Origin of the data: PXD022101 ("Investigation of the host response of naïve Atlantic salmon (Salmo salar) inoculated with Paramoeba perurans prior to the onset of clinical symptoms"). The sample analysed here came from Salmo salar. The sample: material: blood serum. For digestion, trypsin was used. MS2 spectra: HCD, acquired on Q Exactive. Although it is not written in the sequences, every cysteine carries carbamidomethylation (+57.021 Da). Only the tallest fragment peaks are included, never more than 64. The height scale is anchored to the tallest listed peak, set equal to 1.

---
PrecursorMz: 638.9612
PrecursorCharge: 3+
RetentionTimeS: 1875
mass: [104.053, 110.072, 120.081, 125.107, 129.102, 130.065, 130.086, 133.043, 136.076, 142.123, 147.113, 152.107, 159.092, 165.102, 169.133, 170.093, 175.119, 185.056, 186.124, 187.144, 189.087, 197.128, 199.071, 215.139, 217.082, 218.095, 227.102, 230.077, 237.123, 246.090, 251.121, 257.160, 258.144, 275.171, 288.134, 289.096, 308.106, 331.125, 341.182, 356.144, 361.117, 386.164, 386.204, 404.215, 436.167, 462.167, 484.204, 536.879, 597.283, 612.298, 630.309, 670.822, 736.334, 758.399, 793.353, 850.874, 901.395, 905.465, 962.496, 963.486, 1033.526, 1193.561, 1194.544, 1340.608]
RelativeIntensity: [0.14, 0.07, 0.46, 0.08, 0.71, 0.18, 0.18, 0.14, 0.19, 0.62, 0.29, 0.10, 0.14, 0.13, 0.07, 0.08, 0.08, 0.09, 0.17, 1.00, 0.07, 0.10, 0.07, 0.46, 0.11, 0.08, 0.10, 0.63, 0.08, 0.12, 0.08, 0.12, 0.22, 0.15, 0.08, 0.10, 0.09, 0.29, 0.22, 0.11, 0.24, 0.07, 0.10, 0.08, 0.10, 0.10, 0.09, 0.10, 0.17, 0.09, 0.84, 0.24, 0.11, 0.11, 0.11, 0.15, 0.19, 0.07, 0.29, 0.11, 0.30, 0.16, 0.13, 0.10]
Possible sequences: {"ITDNMFCAGFKPEEQK": 0.99}
PTMs: only the fixed ones | Molecular formula: C83H127N21O27S2 | Calculated monoisotopic mass: 1913.8652 Da | Mass error: -1.8 ppm | Explained intensity: 77% | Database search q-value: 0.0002 | Precursor neutral mass: 1913.862 Da | Residues the ladder does not order: P12-E13
Fragment matches: 147.113 is y_1, 275.171 is y_2, 404.215 is y_3, 630.309 is y_5, 758.399 is y_6, 905.465 is y_7, 962.496 is y_8, 1033.526 is y_9, 1193.561 is y_10, 597.283 is y_10++, 1340.608 is y_11, 670.822 is y_11++, 736.334 is y_12++, 793.353 is y_13++, 850.874 is y_14++, 901.395 is y_15++, 215.139 is b_2, 129.102 is y_1-H2O, 130.086 is y_1-NH3, 257.160 is y_2-H2O, 258.144 is y_2-NH3, 386.204 is y_3-H2O, 612.298 is y_5-H2O, 197.128 is b_2-H2O, 187.144 is a_2, 189.087 is internal TD-CO, 199.071 is internal TD-H2O, 217.082 is internal TD, 218.095 is internal NM-CO, 227.102 is internal PE, 230.077 is internal DN, 246.090 is internal NM, 289.096 is internal CAG, 308.106 is internal FC, 331.125 is internal TDN, 356.144 is internal PEE, 361.117 is internal DNM, 436.167 is internal FCAG, 462.167 is internal TDNM, 484.204 is internal PEEQ, 104.053 is imm(M), 120.081 is imm(F), 133.043 is imm(C(cam))